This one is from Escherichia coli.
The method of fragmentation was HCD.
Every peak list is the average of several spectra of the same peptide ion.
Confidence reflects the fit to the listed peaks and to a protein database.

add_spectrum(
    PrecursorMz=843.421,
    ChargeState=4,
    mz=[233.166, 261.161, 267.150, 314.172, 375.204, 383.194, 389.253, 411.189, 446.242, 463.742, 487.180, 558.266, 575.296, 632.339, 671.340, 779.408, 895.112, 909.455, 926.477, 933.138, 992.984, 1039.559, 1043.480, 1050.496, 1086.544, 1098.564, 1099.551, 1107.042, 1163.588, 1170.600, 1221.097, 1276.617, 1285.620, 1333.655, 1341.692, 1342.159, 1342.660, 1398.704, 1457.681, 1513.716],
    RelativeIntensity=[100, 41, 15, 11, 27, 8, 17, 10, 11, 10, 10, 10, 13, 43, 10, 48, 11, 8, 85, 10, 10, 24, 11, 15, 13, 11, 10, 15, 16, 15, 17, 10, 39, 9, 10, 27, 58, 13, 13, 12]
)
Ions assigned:
  389.253 y3
  632.339 y6
  779.408 y7
  926.477 y8
  463.742 y8++
  1039.559 y9
  1170.600 y10
  1285.620 y11
  1342.660 y12
  1457.681 y13
  992.984 y18++
  1050.496 y19++
  1107.042 y20++
  1163.588 y21++
  1221.097 y22++
  1342.159 y24++
  895.112 y24+++
  261.161 b2
  375.204 b3
  446.242 b4
  909.455 y8-NH3
  1276.617 y23-H2O++
  1333.655 y24-NH3++
  671.340 b6-NH3
  233.166 a2
  314.172 AEI internal
Likeliest peptide: FLNAEIIEDILDRTAAQDGDMIFFGADNKK
Confidence: confident
Runners-up: none found
PTMs: none | Formula: C149H232N38O49S | Monoisotopic mass: 3369.6551 Da | Intensity explained: 82% | Backbone bonds with an ion: 18 of 29